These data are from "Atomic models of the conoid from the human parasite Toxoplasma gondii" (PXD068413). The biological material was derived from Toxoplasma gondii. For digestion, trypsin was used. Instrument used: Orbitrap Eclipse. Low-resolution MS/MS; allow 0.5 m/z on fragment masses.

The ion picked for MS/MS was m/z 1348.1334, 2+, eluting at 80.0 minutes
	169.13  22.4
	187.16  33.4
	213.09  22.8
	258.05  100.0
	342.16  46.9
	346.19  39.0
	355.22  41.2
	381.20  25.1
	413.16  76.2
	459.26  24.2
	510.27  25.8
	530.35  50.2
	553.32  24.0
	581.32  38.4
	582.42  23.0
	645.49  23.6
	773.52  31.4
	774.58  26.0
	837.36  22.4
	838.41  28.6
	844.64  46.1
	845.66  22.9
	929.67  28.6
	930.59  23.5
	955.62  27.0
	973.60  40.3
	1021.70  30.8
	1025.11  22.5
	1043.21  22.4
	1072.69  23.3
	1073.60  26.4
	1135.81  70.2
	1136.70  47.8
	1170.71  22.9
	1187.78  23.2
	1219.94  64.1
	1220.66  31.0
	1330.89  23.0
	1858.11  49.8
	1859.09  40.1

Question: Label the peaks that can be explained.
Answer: b(2) = 258.05 | y(3) = 346.19 | b(3) = 355.22 | y(4) = 459.26 | y(5) = 530.35 | y(6) = 645.49 | y(8) = 773.52 | y(17)++ = 837.36 | b(8) = 838.41 | y(9) = 844.64 | y(9) M+1 = 845.66 | y(19)++ = 929.67 | y(10)-H2O = 955.62 | y(10) = 973.60 | y(11) = 1072.69 | y(23)++ = 1135.81 | y(12)-NH3 = 1170.71 | y(12) = 1187.78 | y(25)++ = 1219.94 | y(19) = 1858.11 | y(19) M+1 = 1859.09

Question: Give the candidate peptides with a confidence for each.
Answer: AWPAPDEAPSASAEQDVEAGADALAQK
Est. probability: 0.99
Close rivals: none

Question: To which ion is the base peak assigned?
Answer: m/z 258.05: b(2), the first 2 residues (AW), charge 1+.